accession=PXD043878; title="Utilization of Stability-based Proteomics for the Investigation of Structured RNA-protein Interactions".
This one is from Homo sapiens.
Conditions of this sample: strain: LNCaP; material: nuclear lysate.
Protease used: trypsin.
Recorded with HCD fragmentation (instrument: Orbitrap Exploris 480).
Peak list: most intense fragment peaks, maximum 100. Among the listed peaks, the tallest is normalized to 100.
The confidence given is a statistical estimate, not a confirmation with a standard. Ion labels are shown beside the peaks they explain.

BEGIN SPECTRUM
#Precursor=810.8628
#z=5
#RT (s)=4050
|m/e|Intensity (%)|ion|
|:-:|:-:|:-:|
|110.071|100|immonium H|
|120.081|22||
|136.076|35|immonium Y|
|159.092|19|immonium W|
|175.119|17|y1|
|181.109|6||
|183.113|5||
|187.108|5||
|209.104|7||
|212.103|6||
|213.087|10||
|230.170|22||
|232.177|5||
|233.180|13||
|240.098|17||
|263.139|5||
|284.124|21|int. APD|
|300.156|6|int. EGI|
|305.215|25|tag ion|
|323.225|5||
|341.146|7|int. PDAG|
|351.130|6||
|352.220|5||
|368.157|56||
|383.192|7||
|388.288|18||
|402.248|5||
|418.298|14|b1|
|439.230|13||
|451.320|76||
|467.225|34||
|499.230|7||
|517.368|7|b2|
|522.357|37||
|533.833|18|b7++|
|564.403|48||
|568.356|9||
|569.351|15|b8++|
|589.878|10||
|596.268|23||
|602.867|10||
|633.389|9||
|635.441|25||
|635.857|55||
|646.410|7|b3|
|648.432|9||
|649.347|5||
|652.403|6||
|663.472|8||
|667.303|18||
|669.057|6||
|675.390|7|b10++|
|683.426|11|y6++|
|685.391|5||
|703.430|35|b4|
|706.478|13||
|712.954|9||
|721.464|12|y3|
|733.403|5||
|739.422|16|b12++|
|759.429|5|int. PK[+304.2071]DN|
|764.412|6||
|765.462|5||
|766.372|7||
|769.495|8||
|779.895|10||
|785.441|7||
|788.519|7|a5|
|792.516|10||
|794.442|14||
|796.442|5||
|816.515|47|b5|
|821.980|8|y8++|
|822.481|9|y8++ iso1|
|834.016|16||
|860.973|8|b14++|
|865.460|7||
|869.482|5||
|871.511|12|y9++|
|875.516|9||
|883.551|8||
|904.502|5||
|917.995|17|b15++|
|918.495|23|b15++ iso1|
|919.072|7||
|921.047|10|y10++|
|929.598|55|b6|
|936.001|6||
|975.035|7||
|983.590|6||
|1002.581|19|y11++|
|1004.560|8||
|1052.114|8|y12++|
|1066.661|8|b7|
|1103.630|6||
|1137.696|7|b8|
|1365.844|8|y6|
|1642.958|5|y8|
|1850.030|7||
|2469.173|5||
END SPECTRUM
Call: [+304.2071]-LVEGILHAPDAGWGNLVYVVNYPK[+304.2071]DNK[+304.2071]R - 99%
PTMs: a TMTpro tag on the N-terminus, a TMTpro tag on K24 and a TMTpro tag on K27
Chemical formula: C168[13C]21H296N42[15N]6O49
Theoretical neutral mass: 4049.2672 Da
Mass error: +2.6 ppm
Backbone bonds with an ion: 20 of 27
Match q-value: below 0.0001
Protein: TAR DNA-binding protein 43 (TARDBP, Q13148)
Location: 56-83
Precursor neutral mass: 4049.278 Da